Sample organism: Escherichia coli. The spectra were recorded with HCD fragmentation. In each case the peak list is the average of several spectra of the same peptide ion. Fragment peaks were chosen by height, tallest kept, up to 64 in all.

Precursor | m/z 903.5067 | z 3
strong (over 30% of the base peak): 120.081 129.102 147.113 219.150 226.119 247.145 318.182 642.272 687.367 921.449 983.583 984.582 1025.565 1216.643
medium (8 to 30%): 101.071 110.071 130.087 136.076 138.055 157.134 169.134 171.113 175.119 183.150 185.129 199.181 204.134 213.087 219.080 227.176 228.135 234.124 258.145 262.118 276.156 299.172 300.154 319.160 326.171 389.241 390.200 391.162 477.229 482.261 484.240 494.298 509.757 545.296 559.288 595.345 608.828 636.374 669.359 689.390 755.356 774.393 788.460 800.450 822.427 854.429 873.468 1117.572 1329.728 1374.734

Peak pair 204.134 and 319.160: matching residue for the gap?
Spacing 115.026 -> asparagine (N) with deamidation, residue mass 115.027.

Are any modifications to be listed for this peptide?
Yes. Modification entry: oxidation on M7 and deamidation on N23.

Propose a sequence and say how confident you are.
ETLPPHM[Oxidation]VPVVLLQLPQLPLSAN[Deamidated]GK [99%]

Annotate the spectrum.
147.11,y1
204.13,y2
319.16,y3
390.20,y4
477.23,y5
687.37,y7
800.45,y8
1025.57,y10
921.45,b8
509.76,b9^2
1117.57,b10
559.29,b10^2
1216.64,b11
608.83,b11^2
1329.73,b12
129.10,y1-H2O
130.09,y1-NH3
669.36,y7-H2O
213.09,b2-H2O
326.17,b3-H2O
484.24,internal-PLSAN[Deamidated]
636.37,internal-PQLPLS
101.07,imm(Q)
110.07,imm(H)

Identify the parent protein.
Enterobactin synthase component F (entF, P11454), residues 928 to 952.

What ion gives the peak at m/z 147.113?
That peak, m/z 147.113, is y1: the last residue (K), charge 1+.